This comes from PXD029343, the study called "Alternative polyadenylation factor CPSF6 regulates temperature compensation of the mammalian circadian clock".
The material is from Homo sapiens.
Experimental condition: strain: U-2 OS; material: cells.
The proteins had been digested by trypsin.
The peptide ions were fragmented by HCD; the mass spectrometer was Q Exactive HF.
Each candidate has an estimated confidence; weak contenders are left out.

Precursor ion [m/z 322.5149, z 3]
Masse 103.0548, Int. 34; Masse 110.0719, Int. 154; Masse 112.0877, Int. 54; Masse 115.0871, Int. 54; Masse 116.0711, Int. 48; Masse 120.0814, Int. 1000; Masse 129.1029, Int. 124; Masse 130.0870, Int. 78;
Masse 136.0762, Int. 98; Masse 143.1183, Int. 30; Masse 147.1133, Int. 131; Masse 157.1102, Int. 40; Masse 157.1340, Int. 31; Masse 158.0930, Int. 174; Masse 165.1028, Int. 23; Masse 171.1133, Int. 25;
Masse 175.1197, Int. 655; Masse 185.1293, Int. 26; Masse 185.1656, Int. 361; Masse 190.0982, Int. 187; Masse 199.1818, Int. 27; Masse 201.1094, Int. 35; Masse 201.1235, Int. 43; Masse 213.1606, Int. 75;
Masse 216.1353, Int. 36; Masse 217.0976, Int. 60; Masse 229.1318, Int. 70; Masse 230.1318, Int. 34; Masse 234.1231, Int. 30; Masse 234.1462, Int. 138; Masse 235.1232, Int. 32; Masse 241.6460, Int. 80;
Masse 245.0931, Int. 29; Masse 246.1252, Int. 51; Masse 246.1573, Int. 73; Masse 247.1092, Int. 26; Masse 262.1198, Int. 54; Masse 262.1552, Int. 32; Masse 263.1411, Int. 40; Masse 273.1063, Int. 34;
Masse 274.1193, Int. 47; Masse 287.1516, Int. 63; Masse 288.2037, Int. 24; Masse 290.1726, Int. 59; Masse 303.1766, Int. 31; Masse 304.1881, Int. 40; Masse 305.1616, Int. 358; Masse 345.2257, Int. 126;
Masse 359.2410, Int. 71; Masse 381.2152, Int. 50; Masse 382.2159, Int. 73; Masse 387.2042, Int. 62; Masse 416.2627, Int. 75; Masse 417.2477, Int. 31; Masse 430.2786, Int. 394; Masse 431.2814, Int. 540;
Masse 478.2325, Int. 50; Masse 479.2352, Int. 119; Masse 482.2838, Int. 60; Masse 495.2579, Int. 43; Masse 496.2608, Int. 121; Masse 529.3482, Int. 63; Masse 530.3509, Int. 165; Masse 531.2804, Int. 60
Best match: AIMAHVPAR - long shot
Fragment assignments: 110.0719 = immonium H, 112.0877 = immonium R-NH3, 157.1102 = y1-H2O, 157.1340 = a2, 158.0930 = y1-NH3, 175.1197 = y1, 185.1293 = b2, 229.1318 = y2-NH3, 246.1573 = y2, 290.1726 = y5++, 387.2042 = b4